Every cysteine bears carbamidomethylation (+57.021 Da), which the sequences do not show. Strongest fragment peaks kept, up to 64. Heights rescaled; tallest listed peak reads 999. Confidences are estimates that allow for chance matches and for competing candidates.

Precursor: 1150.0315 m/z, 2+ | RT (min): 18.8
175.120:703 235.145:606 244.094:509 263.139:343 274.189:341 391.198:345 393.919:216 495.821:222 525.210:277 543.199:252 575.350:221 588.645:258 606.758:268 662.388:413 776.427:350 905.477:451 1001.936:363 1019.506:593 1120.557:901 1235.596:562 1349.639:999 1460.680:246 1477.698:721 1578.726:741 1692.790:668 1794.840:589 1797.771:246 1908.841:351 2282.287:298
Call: YVQDTNTQNDTNENSSTIVR
Match probability: 0.99
Not ruled out: -
Elemental formula: C92H147N29O40
Theoretical neutral mass: 2298.0360 Da
Error: +5.4 ppm
Backbone bonds with an ion: 15 of 19
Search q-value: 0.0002
Neutral mass: 2298.048 Da
Fragment matches:
ion	m/z
y1	175.12
a2	235.15
internal-QD	244.09
b2	263.14
y2	274.19
b3	391.20
y5	575.35
y6	662.39
y7	776.43
y8	905.48
y9	1019.51
y10	1120.56
y11	1235.60
y12	1349.64
y13-NH3	1460.68
y13	1477.70
y14	1578.73
y15	1692.79
y17	1908.84

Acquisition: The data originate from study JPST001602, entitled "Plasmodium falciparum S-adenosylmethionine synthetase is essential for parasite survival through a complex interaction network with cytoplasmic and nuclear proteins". Conditions of this sample: organism: Plasmodium falciparum; strain: NF54; extract: streptavidin pull-down of biotinylated proteins; method: nanoLC-MS/MS Orbitrap Exploris 480 DDA positive mode. Digestion enzyme: trypsin. Ions fragmented via HCD.